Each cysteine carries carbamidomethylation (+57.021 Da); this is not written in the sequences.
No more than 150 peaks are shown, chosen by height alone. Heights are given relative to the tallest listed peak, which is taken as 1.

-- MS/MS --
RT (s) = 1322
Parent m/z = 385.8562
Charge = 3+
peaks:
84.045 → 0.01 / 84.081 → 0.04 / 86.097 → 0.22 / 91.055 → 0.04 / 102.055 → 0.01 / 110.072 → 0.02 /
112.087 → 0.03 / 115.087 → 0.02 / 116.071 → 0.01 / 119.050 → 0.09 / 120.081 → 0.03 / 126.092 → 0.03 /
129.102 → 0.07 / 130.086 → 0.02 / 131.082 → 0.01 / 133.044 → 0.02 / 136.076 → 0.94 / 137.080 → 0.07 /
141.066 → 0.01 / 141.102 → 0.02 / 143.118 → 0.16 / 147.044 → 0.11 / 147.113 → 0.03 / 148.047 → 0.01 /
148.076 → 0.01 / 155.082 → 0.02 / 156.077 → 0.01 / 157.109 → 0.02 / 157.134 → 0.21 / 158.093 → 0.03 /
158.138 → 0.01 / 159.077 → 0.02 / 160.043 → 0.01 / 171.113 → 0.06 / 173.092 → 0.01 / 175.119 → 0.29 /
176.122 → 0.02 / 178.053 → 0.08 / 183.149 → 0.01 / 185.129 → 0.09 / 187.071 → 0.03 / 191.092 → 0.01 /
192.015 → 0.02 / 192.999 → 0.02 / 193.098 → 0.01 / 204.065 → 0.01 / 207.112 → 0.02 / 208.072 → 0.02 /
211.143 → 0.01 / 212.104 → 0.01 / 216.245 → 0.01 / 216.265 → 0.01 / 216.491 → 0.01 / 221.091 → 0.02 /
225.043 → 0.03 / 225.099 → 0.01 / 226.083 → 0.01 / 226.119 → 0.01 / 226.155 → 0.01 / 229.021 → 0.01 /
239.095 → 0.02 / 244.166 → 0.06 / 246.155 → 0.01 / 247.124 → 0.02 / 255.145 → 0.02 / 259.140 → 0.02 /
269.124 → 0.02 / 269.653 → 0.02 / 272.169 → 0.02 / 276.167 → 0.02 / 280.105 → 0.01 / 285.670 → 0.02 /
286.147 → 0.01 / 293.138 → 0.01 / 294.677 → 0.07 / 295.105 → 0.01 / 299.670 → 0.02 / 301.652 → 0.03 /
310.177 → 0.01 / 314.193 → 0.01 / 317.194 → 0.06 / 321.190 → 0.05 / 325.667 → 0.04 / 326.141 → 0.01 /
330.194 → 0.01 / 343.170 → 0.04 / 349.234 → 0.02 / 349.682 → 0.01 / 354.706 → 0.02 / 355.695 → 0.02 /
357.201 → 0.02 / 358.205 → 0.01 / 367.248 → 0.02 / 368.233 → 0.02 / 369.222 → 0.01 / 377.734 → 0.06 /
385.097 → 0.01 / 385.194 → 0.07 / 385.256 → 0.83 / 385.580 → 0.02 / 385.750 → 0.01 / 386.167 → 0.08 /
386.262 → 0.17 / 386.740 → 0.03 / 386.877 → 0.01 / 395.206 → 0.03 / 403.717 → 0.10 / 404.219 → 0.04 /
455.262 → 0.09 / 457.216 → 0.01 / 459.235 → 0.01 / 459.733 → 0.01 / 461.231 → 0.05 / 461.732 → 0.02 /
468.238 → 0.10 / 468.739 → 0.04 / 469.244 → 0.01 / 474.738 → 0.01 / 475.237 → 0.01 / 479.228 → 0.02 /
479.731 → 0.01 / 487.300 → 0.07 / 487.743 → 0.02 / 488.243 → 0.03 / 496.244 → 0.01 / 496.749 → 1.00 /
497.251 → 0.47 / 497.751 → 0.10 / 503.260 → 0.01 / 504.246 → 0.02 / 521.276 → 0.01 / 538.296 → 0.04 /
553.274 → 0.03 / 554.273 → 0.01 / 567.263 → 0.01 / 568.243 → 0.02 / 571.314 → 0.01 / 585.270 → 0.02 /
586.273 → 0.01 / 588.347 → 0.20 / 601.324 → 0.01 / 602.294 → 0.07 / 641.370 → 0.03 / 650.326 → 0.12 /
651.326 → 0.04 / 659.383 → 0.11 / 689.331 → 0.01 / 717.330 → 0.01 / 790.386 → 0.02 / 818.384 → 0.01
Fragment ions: {"175.12": "y1 +R", "276.17": "y2 +T", "553.27": "y5 +GGY", "650.33": "y6 +P", "325.67": "y6²⁺", "403.72": "y7²⁺ +R", "468.24": "y8²⁺ +E", "496.75": "y9²⁺ +G", "221.09": "b2 +YG", "717.33": "b7", "157.11": "y1-H2O", "158.09": "y1-NH3", "259.14": "y2-NH3", "479.23": "y4-NH3", "395.21": "y7-NH3²⁺", "459.24": "y8-H2O²⁺", "487.74": "y9-H2O²⁺", "193.10": "a2", "155.08": "int PG", "159.08": "int GE-CO", "187.07": "int GE", "212.10": "int PGG", "343.17": "int GER", "84.05": "E-H2O immonium", "102.06": "E immonium", "112.09": "R-NH3 immonium", "136.08": "Y immonium", "137.08": "Y immonium isotope", "176.12": "y1 isotope", "404.22": "y7²⁺ isotope", "459.73": "y8-H2O²⁺ isotope", "468.74": "y8²⁺ isotope", "469.24": "y8²⁺ 2nd isotope", "488.24": "y9-H2O²⁺ isotope", "497.25": "y9²⁺ isotope", "497.75": "y9²⁺ 2nd isotope", "554.27": "y5 isotope", "651.33": "y6 isotope"}
Call: YGERPGGYTR
Match probability: 0.99
Mods: none
Error: -0.1 ppm
Bonds covered: 8 of 9
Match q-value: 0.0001
From protein: Large ribosomal subunit protein bL17c (Esi_0063_0061, D7G590)
Protein positions: 152-161

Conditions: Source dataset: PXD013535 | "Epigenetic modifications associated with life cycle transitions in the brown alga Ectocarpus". The sample analysed here came from Ectocarpus siliculosus. The sample: strain: Ec32; material: histones from isolated nuclei; extract: acid-extracted histones, SDS-PAGE gel band, protease digest. Proteolysis: trypsin. Instrument: Q Exactive HF-X (fragmentation by HCD).